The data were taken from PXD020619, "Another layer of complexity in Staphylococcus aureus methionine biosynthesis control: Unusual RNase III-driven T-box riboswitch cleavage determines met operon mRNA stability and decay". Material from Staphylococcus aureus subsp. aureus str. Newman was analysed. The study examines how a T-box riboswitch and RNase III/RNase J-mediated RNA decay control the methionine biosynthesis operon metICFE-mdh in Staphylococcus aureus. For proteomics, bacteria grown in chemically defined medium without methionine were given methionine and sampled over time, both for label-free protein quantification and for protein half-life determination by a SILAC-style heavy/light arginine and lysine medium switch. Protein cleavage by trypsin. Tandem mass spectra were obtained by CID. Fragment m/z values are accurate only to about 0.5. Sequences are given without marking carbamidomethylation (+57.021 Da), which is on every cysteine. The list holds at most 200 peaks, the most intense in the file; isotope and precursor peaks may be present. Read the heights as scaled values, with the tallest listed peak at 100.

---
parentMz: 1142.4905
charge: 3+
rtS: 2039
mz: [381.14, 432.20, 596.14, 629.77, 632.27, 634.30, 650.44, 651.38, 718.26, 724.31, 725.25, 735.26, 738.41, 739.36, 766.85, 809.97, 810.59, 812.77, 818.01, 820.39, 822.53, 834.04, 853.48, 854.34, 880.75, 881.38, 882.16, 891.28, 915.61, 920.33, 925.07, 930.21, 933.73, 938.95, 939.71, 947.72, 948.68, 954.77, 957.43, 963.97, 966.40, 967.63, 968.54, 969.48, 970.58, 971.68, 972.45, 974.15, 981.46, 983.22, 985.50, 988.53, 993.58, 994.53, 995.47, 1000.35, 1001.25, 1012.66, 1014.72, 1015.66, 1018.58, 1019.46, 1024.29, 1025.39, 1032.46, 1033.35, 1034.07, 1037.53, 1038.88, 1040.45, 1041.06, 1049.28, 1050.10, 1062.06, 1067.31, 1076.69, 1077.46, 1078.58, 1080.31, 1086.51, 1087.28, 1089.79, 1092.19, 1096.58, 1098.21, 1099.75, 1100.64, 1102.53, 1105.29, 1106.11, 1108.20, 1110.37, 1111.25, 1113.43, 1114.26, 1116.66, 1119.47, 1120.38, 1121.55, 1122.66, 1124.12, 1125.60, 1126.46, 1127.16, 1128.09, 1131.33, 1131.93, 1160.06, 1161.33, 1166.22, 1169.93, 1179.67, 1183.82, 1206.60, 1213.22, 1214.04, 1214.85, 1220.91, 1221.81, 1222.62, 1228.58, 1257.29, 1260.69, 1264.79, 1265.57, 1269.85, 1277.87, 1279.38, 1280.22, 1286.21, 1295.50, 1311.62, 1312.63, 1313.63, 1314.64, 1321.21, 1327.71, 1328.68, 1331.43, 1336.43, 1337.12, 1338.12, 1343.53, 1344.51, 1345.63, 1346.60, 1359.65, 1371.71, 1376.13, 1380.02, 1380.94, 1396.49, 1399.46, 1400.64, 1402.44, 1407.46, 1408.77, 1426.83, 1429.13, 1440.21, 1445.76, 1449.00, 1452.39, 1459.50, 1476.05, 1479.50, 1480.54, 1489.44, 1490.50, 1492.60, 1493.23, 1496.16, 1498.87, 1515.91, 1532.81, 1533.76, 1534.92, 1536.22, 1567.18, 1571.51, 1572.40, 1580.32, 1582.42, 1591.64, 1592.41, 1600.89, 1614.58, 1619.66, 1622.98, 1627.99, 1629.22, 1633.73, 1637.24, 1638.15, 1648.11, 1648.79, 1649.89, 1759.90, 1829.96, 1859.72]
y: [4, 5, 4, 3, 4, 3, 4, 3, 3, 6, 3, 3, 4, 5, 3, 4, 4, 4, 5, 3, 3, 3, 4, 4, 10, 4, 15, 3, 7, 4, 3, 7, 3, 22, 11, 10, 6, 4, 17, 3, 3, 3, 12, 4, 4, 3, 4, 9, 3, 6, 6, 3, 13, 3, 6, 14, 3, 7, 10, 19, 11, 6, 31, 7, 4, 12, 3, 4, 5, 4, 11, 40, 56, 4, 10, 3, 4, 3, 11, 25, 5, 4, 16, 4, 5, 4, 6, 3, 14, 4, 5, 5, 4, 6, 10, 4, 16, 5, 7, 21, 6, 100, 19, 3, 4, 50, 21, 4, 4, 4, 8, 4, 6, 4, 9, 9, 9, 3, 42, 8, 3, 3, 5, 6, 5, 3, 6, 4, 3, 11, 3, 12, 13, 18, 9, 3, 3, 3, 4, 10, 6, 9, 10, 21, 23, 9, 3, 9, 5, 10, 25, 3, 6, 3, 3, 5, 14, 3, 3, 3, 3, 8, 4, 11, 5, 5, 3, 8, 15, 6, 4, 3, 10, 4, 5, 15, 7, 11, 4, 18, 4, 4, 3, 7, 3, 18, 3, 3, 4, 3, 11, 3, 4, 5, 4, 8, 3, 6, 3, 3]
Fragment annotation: 432.20 = y3 +YNK(+8.01) | 724.31 = y5 +EY | 853.48 = y6 +E | 1119.47 = y8 +HE | 1344.51 = y10 +PQ | 1445.76 = y11 +T | 1532.81 = y12 +S | 1000.35 = y16²⁺ | 1049.28 = y17²⁺ +P | 1336.43 = y22²⁺ | 1380.02 = y23²⁺ +S | 985.50 = b9 | 947.72 = b17²⁺ | 1311.62 = b12-H2O | 725.25 = y5 M+1 | 1120.38 = y8 M+1
Top hit: QVESSHSTESQEPSHQDSTPQHEEEYYNK(+8.01)
Match confidence: confident, 99%
Elemental formula: C135[13C]6H205N39[15N]2O59
Intensity explained: 11%
Cleavages seen: 12 of 28
Organism: Staphylococcus aureus
Precursor neutral mass: 3424.450 Da